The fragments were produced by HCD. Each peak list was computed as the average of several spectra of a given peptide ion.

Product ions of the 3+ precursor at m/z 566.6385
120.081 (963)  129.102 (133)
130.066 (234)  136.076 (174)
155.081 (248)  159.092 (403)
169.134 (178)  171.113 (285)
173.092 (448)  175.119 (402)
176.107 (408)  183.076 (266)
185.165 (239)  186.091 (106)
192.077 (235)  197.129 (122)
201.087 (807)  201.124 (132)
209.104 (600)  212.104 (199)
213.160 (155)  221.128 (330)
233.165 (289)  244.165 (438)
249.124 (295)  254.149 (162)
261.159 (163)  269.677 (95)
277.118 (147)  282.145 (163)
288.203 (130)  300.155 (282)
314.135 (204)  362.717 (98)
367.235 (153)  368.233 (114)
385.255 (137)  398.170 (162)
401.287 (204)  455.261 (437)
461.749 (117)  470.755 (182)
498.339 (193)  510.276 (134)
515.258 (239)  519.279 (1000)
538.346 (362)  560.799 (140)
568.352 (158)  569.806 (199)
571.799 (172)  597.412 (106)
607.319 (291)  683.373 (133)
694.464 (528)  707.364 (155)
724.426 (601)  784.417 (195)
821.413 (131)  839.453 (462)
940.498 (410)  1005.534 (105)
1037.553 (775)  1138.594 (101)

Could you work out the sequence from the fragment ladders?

At charge 3+, a precursor m/z of 566.6385 gives a neutral mass of 1696.894 Da.

Beginning at water plus a proton (19.018), read the y ions from the C-terminus:
y1 175.119: +156.101 = R
y2 288.203: +113.084 = L/I
y3 401.287: +113.084 = L/I
y4 538.346: +137.059 = H
y5 724.426: +186.080 = W
y6 839.453: +115.027 = D
y7 940.498: +101.045 = T
y8 1037.553: +97.055 = P
y9 1138.594: +101.041 = T
Subtracting the last y ion from MH+: 559.31 = a gap (residues unknown)

From a start of one proton (1.007), the b ions read from the N-terminal end:
b2 201.087: +200.080 = a gap consistent with A + E, or C + P
b3 300.155: +99.068 = V

Joining the ladders at b 300.155 and y 1138.594: 260.16 = a gap consistent with F + L/I

Sequence with mass gaps: <200.080>V<260.16>TPTDWHLLR. L is written for L/I.

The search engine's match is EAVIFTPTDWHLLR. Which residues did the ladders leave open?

Gap 200.080 -> EA (200.080)
Gap 260.16 -> IF (260.152)
Peptide mass: 1696.894 Da (calculated).

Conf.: firm, 99%
Assigned peaks: 120.081 immonium F, 159.092 immonium W, 171.113 internal-AV, 173.092 a2, 175.119 y1, 183.076 b2-H2O, 185.165 internal-VI-CO, 201.087 b2, 213.160 internal-VI, 221.128 internal-FT-CO, 233.165 internal-IF-CO, 249.124 internal-FT, 261.159 internal-IF, 269.677 y4++, 282.145 b3-H2O, 288.203 y2, 300.155 b3, 314.135 internal-PTD, 362.717 y5++, 401.287 y3, 461.749 y7-H2O++, 470.755 y7++, 510.276 y8-H2O++, 519.279 y8++, 538.346 y4, 560.799 y9-H2O++, 569.806 y9++, 724.426 y5, 839.453 y6, 940.498 y7, 1037.553 y8, 1138.594 y9